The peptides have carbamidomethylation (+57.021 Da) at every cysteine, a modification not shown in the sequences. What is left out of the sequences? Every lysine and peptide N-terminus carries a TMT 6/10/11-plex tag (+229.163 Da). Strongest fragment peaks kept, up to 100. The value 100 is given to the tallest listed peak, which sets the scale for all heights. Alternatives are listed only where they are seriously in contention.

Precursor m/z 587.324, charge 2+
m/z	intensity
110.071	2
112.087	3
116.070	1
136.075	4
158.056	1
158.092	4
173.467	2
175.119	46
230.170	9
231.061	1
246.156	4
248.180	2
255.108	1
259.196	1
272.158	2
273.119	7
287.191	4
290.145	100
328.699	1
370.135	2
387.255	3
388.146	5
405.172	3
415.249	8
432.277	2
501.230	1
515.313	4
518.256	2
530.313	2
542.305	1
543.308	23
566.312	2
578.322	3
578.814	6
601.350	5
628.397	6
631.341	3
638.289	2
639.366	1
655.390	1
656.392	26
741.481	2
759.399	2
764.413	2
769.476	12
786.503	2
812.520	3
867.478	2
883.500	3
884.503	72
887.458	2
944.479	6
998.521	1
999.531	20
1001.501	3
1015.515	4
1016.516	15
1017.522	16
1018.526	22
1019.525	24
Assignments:
  112.087 imm R-NH3
  158.092 y1-NH3
  175.119 y1
  230.170 intact tag
  231.061 internal-DD
  259.196 a1
  273.119 y2-NH3
  287.191 b1
  290.145 y2
  387.255 a2
  388.146 y3-NH3
  405.172 y3
  415.249 b2
  501.230 y4-NH3
  515.313 a3
  518.256 y4
  543.308 b3
  578.322 parent-H2O^2
  578.814 parent-NH3^2
  628.397 a4
  631.341 y5
  639.366 b4-NH3
  656.392 b4
  741.481 a5
  759.399 y6
  769.476 b5
  867.478 b6-NH3
  884.503 b6
  887.458 y7
  999.531 b7
Candidate: GQQLIDDR (0.99)
Modified residues: only the fixed ones
Chemical formula: C46[13C]4H85N14[15N]O17
Calculated monoisotopic mass: 1172.6352 Da
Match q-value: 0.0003
Protein match: Phosphatase PP2A regulatory subunit A/Splicing factor 3B subunit 1-like HEAT repeat domain-containing protein (CTHT_0026380, G0S6I9)
Position in protein: 563-570
Precursor neutral mass: 1172.633 Da

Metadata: The sample was sourced from Thermochaetoides thermophila. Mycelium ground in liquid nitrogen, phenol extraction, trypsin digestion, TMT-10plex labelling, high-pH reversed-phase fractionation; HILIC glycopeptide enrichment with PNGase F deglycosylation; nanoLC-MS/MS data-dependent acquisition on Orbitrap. Protease for the digest: trypsin. Acquisition details: instrument Q Exactive Plus, fragmentation HCD.